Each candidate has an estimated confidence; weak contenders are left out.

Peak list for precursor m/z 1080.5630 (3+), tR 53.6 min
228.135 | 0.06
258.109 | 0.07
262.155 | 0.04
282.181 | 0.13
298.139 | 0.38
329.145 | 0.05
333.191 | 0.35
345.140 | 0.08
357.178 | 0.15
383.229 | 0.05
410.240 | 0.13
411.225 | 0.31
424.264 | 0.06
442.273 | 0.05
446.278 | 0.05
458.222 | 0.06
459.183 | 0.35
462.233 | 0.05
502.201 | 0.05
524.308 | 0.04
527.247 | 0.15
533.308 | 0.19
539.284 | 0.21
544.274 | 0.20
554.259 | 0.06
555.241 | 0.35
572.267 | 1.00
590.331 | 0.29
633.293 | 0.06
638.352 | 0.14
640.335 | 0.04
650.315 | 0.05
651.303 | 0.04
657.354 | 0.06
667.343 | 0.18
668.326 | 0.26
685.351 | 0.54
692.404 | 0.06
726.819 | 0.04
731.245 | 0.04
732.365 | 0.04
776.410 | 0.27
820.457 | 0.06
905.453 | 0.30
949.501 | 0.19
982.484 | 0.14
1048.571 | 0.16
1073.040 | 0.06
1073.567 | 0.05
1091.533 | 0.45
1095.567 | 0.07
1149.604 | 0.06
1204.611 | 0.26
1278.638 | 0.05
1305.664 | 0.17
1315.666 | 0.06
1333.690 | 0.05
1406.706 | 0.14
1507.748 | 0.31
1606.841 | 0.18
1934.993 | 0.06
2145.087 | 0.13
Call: NTENIIPAEIPLAQEVTTTLWEWGSIWK
Est. probability: 0.99
Modifications: none | Calculated monoisotopic mass: 3238.6550 Da | Bonds covered: 18 of 27 | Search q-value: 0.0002 | Species: Homo sapiens | Measured neutral mass: 3238.667 Da | Order not shown by the fragments: N1-E3, P7-E9, P11-E15, W27-K28
Fragment matches:
mz,ion
333.191,y2
446.278,y3
533.308,y4
590.331,y5
776.410,y6
905.453,y7
1091.533,y8
1204.611,y9
1305.664,y10
1406.706,y11
1507.748,y12
1606.841,y13
2145.087,y18
1073.040,y18^2+
345.140,b3
459.183,b4
572.267,b5
685.351,b6
982.484,b9
1095.567,b10
1934.993,b18
554.259,b5-H2O
555.241,b5-NH3
667.343,b6-H2O
668.326,b6-NH3
544.274,a5
657.354,a6
228.135,internal NI
258.109,internal QE
282.181,internal IPA
298.139,internal PAE
329.145,internal AQE
357.178,internal ENI
410.240,internal PLAQ
411.225,internal IPAE
458.222,internal TENI
539.284,internal PLAQE
638.352,internal PLAQEV

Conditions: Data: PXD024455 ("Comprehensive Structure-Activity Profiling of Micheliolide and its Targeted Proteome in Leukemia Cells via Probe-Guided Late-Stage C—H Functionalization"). Origin (species): Homo sapiens. Sample conditions: strain: M9-ENL1; material: cell lysate; extract: neutravidin pull-down with biotinylated micheliolide probe. Protease used: trypsin. How were the spectra acquired? On Q Exactive Plus, using HCD.